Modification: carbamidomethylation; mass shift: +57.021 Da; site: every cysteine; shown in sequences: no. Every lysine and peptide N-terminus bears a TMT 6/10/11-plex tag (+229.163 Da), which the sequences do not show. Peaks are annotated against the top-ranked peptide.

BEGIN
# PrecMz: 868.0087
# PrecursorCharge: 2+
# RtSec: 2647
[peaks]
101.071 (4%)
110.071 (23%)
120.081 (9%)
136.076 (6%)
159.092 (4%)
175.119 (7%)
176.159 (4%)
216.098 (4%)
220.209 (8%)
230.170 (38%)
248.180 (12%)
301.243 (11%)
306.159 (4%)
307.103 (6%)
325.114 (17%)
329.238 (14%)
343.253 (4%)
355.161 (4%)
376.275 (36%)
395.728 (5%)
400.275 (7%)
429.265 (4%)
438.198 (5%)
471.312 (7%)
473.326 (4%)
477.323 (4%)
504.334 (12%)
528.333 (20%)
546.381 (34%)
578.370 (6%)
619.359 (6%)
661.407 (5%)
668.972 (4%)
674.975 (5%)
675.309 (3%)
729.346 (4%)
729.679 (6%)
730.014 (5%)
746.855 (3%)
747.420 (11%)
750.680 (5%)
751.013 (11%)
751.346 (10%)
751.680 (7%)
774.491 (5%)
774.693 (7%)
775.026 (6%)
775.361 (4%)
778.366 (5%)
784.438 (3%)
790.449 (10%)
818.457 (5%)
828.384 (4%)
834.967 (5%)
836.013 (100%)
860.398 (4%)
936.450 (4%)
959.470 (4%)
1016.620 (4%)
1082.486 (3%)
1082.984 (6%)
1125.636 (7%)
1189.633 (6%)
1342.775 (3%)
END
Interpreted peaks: 376.275 = y1, 546.381 = y3, 661.407 = y4, 774.491 = y5, 1016.620 = y7, 329.238 = b1, 400.275 = b2, 471.312 = b3, 1189.633 = b9, 1342.775 = y11-CH4SO, 784.438 = b6-CH4SO, 1125.636 = b9-CH4SO, 301.243 = a1, 836.013 = precursor-CH4SO^2, 230.170 = cleaved tag
Match: VAAM(ox)TEILN(deam)GIK
Confidence: 0.99
Modifications: oxidation on M4 and deamidation on N9
Molecular formula: C71[13C]8H137N15[15N]2O23S
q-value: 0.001
Organism: Oceanidesulfovibrio marinus
Observed mass: 1734.003 Da
Residues the ladder does not order: M4-T5, E6-I7, G10-I11

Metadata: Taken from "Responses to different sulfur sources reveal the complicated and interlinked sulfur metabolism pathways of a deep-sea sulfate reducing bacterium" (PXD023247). The sample analysed here came from Oceanidesulfovibrio marinus. Sample details: run type: fraction series; strain: CS1; material: cells. Protease: trypsin. MS instrument: Q Exactive Plus | fragmentation: HCD.